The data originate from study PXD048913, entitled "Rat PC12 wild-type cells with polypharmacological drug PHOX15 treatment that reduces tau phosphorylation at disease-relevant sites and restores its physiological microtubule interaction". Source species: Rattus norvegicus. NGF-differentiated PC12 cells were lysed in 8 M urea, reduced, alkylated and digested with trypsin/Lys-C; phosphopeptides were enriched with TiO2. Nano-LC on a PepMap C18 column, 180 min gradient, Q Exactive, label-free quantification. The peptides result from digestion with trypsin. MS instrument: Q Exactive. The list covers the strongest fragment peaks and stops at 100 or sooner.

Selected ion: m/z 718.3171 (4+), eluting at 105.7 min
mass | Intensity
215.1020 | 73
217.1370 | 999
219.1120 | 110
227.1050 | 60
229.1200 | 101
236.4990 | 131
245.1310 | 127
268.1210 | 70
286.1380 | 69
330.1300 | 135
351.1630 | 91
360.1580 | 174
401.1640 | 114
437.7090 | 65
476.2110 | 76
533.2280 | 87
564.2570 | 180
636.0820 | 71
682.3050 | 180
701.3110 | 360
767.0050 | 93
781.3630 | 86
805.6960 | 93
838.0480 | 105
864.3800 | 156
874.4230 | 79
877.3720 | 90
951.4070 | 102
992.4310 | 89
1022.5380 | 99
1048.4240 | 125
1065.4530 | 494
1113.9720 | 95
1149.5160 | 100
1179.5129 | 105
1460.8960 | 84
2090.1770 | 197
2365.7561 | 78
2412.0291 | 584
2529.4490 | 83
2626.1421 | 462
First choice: MIDVDALTDKEC(cam)DWLNSYHQTC(cam)R
Confidence: high
Modified residues: carbamidomethylation on C12 and carbamidomethylation on C22
Explained intensity: 68%
Bonds covered: 8 of 22
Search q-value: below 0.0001
From protein: Xaa-Pro aminopeptidase 1 (Xpnpep1, O54975)
Precursor neutral mass: 2869.239 Da
Residues whose order the peaks leave open: M1-I2, D5-L15, Q20-R23
What each peak is: y4 (564.2570), y5 (701.3110), y5++ (351.1630), y6 (864.3800), y7 (951.4070), y7++ (476.2110), y8 (1065.4530), y8++ (533.2280), y19 (2412.0291), y21 (2626.1421), b2 (245.1310), b3 (360.1580), y8-NH3 (1048.4240), a2 (217.1370), DV internal (215.1020), ID internal (229.1200), VDA internal (286.1380), DVD internal (330.1300), DVDA internal (401.1640)